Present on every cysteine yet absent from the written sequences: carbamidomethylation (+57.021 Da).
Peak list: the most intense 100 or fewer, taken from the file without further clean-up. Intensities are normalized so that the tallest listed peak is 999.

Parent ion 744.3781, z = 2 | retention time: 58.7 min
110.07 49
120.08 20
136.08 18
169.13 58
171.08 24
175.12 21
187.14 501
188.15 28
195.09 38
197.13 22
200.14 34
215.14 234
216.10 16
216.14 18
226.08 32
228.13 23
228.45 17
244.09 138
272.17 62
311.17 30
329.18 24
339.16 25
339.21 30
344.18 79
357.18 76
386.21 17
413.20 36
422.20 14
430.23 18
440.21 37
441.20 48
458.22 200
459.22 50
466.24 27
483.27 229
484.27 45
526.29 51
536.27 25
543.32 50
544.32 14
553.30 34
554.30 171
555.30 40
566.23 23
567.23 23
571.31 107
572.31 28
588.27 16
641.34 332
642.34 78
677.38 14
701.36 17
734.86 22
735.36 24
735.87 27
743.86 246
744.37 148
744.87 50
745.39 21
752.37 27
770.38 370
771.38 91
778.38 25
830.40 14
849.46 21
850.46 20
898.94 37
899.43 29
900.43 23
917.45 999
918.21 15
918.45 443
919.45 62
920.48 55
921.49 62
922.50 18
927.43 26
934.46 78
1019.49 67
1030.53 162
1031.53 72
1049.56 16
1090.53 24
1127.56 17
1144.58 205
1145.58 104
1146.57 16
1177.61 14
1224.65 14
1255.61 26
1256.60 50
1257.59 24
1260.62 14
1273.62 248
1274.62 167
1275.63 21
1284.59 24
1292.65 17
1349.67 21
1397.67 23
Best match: TIENIFESAPNPR (prob. 0.99)
Calculated monoisotopic mass: 1486.7416 Da
Mass error: +0.0 ppm
Cleavages seen: 11 of 12
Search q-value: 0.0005
Precursor neutral mass: 1486.742 Da
Fragment assignments:
* 120.08 = immonium F
* 175.12 = y1
* 187.14 = a2
* 188.15 = a2 isotope
* 197.13 = b2-H2O
* 200.14 = int NI-CO
* 215.14 = b2
* 216.10 = int EN-CO
* 216.14 = b2 isotope
* 226.08 = int EN-H2O
* 228.13 = int NI
* 244.09 = int EN
* 272.17 = y2
* 339.16 = int IEN-H2O
* 344.18 = b3
* 357.18 = int IEN
* 386.21 = y3
* 430.23 = a4
* 440.21 = b4-H2O
* 441.20 = b4-NH3
* 458.22 = b4
* 459.22 = b4 isotope
* 466.24 = y4-NH3
* 483.27 = y4
* 484.27 = y4 isotope
* 553.30 = b5-H2O
* 554.30 = y5
* 555.30 = y5 isotope
* 571.31 = b5
* 572.31 = b5 isotope
* 641.34 = y6
* 642.34 = y6 isotope
* 701.36 = b6-NH3
* 735.87 = prec-NH3++
* 752.37 = y7-H2O
* 770.38 = y7
* 771.38 = y7 isotope
* 830.40 = b7-NH3
* 899.43 = y8-H2O
* 900.43 = y8-H2O isotope
* 917.45 = y8
* 918.45 = y8 isotope
* 919.45 = y8 2nd isotope
* 934.46 = b8
* 1030.53 = y9
* 1031.53 = y9 isotope
* 1144.58 = y10
* 1145.58 = y10 isotope
* 1255.61 = y11-H2O
* 1256.60 = y11-NH3
* 1273.62 = y11
* 1274.62 = y11 isotope
* 1275.63 = y11 2nd isotope

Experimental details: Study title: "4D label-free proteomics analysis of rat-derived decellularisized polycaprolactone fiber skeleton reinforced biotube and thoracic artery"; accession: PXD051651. The origin of the sample is Rattus norvegicus. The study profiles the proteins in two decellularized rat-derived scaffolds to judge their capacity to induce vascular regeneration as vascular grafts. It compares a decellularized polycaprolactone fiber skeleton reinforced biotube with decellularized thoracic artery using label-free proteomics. Sample conditions: material: decellularized polycaprolactone fiber reinforced biotube. Protein digestion was performed with trypsin. The fragmentation method was HCD, and the measurements were made on Orbitrap Fusion.